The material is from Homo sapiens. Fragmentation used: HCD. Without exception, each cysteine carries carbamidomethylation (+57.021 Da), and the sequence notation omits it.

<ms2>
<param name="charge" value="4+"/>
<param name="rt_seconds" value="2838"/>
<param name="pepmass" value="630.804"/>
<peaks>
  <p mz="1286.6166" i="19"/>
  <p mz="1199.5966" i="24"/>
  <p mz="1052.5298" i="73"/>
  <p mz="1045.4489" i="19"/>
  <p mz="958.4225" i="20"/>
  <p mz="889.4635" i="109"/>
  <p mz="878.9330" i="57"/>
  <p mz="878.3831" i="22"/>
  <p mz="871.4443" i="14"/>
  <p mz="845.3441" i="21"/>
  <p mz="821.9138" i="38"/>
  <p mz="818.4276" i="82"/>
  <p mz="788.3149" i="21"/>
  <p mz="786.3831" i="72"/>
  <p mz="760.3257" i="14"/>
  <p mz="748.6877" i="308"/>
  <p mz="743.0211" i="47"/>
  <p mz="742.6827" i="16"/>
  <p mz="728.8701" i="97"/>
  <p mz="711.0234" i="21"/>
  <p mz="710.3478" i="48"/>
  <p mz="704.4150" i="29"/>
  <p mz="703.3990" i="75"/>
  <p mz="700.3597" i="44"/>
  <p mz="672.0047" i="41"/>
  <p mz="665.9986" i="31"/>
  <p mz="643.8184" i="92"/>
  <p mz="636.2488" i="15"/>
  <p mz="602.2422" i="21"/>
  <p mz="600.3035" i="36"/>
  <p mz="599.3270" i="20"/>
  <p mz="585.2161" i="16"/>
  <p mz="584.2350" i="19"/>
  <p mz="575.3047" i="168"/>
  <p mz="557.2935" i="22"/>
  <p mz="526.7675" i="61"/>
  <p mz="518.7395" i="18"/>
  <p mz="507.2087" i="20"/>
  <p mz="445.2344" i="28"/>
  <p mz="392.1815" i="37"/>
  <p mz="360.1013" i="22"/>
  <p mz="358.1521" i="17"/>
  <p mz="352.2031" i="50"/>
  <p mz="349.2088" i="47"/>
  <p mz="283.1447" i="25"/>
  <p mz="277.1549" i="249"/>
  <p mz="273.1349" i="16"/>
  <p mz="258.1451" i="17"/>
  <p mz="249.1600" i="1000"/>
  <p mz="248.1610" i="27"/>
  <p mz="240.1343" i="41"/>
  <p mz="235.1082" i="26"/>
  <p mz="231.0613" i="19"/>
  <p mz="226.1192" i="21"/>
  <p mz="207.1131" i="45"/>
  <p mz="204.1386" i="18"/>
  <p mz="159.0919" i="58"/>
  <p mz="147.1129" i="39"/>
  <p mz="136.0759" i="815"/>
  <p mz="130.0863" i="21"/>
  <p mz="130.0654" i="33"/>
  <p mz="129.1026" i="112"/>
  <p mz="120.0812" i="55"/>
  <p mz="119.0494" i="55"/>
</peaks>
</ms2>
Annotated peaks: 147.11 y(1) +K, 248.16 y(2) +T, 349.21 y(3) +T, 575.30 y(5) +PE, 703.40 y(6) +K, 352.20 y(6) 2+, 818.43 y(7) +D, 889.46 y(8) +A, 445.23 y(8) 2+, 1052.53 y(9) +Y, 526.77 y(9) 2+, 1199.60 y(10) +F, 600.30 y(10) 2+, 1286.62 y(11) +S, 643.82 y(11) 2+, 700.36 y(12) 2+ +L, 728.87 y(13) 2+ +G, 821.91 y(14) 2+ +W, 878.93 y(15) 2+ +N, 672.00 y(17) 3+ +EK, 710.35 y(18) 3+ +D, 748.69 y(19) 3+ +D, 786.38 y(20) 3+ +L, 277.15 b(2) +YL, 392.18 b(3) +D, 507.21 b(4) +D, 636.25 b(5) +E, 878.38 b(7) +KN, 129.10 y(1)-H2O, 130.09 y(1)-NH3, 557.29 y(5)-H2O, 249.16 a(2), 207.11 internal SF-CO, 231.06 internal DD, 235.11 internal SF, 240.13 internal EK-H2O, 258.15 internal EK, 358.15 internal NWG, 360.10 internal DDE, 120.08 Imm-F, 136.08 Imm-Y, 159.09 Imm-W
Putative IDs:
  YLDDEKNWGLSFYADKPETTK, very high, 99%
Modified residues: none
Molecular formula: C115H166N26O38
Matched intensity: 89%
Measured neutral mass: 2519.187 Da
Order not shown by the fragments: P17-E18